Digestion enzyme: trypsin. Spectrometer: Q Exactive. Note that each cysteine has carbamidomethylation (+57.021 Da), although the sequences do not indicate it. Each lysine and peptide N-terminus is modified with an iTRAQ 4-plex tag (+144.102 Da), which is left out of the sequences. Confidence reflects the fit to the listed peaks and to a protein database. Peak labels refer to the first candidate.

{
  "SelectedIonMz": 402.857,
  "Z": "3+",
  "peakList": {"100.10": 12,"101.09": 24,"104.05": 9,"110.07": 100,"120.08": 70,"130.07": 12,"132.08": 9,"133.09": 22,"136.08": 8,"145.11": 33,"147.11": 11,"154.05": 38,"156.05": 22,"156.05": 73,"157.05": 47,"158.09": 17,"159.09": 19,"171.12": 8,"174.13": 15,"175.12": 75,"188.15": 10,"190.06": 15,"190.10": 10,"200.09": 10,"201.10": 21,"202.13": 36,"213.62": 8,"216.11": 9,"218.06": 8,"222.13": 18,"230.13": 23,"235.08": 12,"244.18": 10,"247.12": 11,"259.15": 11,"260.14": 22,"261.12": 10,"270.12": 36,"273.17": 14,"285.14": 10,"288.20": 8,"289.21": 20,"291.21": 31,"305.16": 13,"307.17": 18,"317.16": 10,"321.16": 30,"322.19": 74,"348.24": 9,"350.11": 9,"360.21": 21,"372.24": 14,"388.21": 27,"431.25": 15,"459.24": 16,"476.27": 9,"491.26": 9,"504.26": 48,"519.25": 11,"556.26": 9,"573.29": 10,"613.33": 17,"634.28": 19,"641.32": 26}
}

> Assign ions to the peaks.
{"y1": 175.12, "y2": 322.19, "y3": 459.24, "y3++": 230.13, "y4": 573.29, "b1": 202.13, "b2": 388.21, "b3": 519.25, "b4": 634.28, "y1-NH3": 158.09, "y2-NH3": 305.16, "y4-NH3": 556.26, "a1": 174.13, "a2": 360.21, "a3": 491.26, "HF internal": 285.14, "M immonium": 104.05, "H immonium": 110.07, "F immonium": 120.08, "W immonium": 159.09, "intact tag": 145.11}

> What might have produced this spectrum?
GWMDNHFR
Conf.: 99%

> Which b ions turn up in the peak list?
b1, b2, b3 and b4.